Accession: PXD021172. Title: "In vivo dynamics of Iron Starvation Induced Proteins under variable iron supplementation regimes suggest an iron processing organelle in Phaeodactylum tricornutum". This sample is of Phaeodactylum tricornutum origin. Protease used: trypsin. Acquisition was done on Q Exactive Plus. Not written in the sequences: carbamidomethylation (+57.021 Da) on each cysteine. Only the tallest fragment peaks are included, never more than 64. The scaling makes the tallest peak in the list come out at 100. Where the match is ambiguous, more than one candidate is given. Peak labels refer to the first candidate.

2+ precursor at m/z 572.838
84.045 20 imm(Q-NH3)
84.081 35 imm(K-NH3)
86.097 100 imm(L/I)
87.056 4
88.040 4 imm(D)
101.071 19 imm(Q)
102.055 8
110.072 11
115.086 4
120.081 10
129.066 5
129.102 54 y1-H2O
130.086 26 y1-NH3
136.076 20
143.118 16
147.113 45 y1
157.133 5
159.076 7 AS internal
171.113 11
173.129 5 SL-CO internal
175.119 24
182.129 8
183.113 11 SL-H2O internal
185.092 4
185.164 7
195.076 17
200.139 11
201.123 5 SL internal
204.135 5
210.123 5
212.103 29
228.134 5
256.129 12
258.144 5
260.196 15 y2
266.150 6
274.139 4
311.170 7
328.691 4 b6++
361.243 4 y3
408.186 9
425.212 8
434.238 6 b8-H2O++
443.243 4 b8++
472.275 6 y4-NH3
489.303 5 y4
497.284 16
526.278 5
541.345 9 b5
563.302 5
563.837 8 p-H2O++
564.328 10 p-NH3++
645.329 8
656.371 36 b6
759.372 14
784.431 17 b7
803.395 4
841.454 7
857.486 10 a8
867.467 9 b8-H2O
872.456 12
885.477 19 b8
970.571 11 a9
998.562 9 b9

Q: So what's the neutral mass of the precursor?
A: 1143.661 Da. Working: subtract the proton mass 1.00728 from the m/z, then multiply by 2.

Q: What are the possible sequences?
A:
* RLASLDQTLK (99%)

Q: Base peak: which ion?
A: The identity of the m/z 86.097 peak is imm(L/I): the immonium ion of leucine or isoleucine.

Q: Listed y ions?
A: y1, y2, y3 and y4.

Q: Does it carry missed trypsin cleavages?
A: n = 1; after R1.